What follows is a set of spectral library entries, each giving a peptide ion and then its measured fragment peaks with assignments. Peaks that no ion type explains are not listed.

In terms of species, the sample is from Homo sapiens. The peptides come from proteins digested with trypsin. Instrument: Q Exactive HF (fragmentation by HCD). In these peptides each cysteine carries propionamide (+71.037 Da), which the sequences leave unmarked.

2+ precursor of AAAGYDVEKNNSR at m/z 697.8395
115.0870,0.25 "a_2"
136.0758,0.17 "immonium Y"
143.0816,0.42 "b_2"
175.1192,0.24 "y_1"
200.1023,0.08 "internal-AAG"
214.1185,0.12 "b_3"
271.1407,0.20 "b_4"
336.1193,0.11 "internal-GYD"
376.1950,0.09 "y_3"
406.2097,0.22 "a_5"
407.1562,0.19 "internal-AGYD"
423.7251,0.07 "y_7++"
434.2022,0.08 "b_5"
481.2387,0.14 "y_8++"
490.2386,0.29 "y_4"
549.2300,0.10 "b_6"
562.7715,0.26 "y_9++"
591.2812,0.64 "y_10++"
618.3340,0.46 "y_5"
626.7994,1.00 "y_11++"
662.3177,0.33 "y_12++"
688.8326,0.14 "precursor-H2O++"
689.3275,0.18 "precursor-NH3++"
747.3748,0.69 "y_6"
846.4433,0.50 "y_7"
944.4520,0.09 "y_8-NH3"
961.4699,0.85 "y_8"
1124.5359,0.26 "y_9"
1181.5573,0.40 "y_10"
1252.5935,0.20 "y_11"
Confidence in the match: very strong